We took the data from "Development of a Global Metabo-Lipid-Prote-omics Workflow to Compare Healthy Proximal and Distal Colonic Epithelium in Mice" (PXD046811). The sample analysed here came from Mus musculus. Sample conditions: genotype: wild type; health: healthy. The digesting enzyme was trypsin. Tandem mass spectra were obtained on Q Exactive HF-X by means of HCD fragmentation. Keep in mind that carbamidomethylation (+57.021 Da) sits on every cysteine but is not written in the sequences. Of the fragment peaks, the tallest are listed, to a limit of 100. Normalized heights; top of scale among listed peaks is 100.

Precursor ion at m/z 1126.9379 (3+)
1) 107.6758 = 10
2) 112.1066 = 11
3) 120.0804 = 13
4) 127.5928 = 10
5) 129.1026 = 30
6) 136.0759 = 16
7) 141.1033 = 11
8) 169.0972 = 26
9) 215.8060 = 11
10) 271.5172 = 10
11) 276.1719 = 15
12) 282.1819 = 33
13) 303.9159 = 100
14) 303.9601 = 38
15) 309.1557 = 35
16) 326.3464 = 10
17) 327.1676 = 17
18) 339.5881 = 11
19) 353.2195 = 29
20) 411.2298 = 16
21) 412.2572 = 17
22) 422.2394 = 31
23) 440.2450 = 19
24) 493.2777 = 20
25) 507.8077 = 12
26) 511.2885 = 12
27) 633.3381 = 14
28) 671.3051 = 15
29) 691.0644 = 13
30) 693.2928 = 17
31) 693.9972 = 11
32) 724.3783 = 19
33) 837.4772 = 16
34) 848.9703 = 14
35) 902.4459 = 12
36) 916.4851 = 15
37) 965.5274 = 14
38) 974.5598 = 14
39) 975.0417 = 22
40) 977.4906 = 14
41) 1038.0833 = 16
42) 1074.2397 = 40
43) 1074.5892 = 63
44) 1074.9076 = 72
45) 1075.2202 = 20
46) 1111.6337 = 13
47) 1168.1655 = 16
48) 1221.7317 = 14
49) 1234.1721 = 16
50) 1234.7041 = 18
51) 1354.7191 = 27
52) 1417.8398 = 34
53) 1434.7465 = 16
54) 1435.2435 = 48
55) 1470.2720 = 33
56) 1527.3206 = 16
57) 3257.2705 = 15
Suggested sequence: SAPALACGNAMIFKPSPFTPVSALLLAEIYTK
Assignment confidence: strong, 90%
Elemental formula: C156H248N36O43S2
Calculated mass: 3377.7767 Da
Precursor mass error: +4.5 ppm
Matched intensity: 49%
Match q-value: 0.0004
Protein match: 4-trimethylaminobutyraldehyde dehydrogenase (Aldh9a1, Q9JLJ2)
Location: 167-198
Species: Mus musculus
Residues whose order the peaks leave open: S1-A2, P3-A4, G8-M11, K14-T19, P20-V21, S22-L25, A27-I29, Y30-K32
What each peak is: {"imm F": 120.0804, "y1-18": 129.1026, "imm Y": 136.0759, "int PAL": 282.1819, "b4-18": 309.1557, "b4": 327.1676, "int APAL": 353.2195, "y3": 411.2298, "a5": 412.2572, "b5-18": 422.2394, "b5": 440.2450, "b6-18": 493.2777, "b6": 511.2885, "b7": 671.3051, "y6": 724.3783, "y7": 837.4772, "y18-17^2": 965.5274, "y19^2": 1038.0833, "y30^3": 1074.2397, "y20^2": 1111.6337, "y21^2": 1168.1655, "y11": 1221.7317, "y25^2": 1354.7191, "y13": 1417.8398, "y26^2": 1434.7465, "y26^2 isotope": 1435.2435, "y27^2": 1470.2720}